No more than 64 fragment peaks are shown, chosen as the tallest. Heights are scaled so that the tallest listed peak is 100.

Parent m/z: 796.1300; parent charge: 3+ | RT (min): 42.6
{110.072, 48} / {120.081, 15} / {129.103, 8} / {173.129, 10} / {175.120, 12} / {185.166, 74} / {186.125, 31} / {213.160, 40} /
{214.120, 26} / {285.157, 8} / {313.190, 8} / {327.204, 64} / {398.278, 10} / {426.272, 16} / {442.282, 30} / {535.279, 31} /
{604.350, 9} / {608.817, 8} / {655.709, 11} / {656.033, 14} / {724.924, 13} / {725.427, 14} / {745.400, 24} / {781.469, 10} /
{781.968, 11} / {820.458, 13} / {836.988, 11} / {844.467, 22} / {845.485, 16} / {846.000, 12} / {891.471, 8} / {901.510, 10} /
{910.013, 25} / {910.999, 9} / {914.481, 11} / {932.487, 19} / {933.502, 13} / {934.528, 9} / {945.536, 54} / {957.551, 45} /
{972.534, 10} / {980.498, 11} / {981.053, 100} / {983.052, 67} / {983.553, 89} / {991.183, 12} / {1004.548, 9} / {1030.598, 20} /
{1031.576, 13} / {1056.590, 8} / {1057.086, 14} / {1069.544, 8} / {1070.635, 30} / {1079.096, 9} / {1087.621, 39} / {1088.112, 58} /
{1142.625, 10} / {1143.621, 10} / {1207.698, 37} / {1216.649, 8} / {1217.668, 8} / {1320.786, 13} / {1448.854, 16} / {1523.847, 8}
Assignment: LVNVAAEQLGALHILVNNAGITR 99%
Modifications: none | Chemical formula: C105H180N32O31 | Calculated mass: 2385.3492 Da | Precursor mass error: +7.9 ppm | Intensity explained: 60% | Protein match: 3-oxoacyl-[acyl-carrier-protein] reductase (SAMN02745219_01234, A0A1M6EL22) | Residues: 73-95 | Precursor neutral mass: 2385.368 Da | Order taken from the database: L1-V2, E7-Q8, G10-A11, N17-T22
Assigned peaks: 110.072 -> immonium H | 175.120 -> y1 | 185.166 -> a2 | 186.125 -> y3-H2O(2+) | 213.160 -> b2 | 214.120 -> VN internal | 285.157 -> NVA internal | 313.190 -> VNV internal | 327.204 -> b3 | 398.278 -> a4 | 426.272 -> b4 | 604.350 -> y11(2+) | 724.924 -> y14(2+) | 725.427 -> y14(2+) 13C | 745.400 -> y7 | 781.469 -> y15(2+) | 781.968 -> y15(2+) 13C | 836.988 -> y16-NH3(2+) | 844.467 -> y8 | 901.510 -> y17-NH3(2+) | 910.013 -> y17(2+) | 945.536 -> y18(2+) | 957.551 -> y9 | 972.534 -> y19-NH3(2+) | 981.053 -> y19(2+) | 1030.598 -> y20(2+) | 1070.635 -> y10 | 1079.096 -> y21-NH3(2+) | 1087.621 -> y21(2+) | 1207.698 -> y11 | 1320.786 -> y12 | 1448.854 -> y14

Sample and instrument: Origin (species): Desulfofundulus sp. TPOSR. Proteolysis: trypsin. Note that the data were acquired on Orbitrap Exploris 480 with HCD fragmentation.